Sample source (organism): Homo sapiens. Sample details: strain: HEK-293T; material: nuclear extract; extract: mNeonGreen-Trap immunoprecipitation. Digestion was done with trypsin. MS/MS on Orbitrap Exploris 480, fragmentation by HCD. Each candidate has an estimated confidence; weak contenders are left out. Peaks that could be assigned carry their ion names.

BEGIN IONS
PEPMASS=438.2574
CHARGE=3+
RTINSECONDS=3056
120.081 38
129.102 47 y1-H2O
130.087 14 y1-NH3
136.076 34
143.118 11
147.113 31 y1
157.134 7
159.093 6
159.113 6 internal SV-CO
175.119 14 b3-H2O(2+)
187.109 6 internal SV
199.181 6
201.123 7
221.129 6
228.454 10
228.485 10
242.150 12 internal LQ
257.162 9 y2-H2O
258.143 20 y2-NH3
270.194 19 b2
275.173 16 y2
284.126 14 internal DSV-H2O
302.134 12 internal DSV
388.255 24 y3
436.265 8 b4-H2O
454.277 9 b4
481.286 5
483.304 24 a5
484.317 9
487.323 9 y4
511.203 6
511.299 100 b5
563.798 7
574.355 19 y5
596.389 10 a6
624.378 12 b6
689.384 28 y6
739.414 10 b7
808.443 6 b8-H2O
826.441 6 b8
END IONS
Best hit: RLPSGLDSVLQK (prob. 0.99)
Modifications: none
Formula: C57H101N17O18
Share of listed intensity explained: 75%
Cleavages seen: 9 of 11
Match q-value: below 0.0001
Protein's organism: Homo sapiens
Neutral mass: 1311.750 Da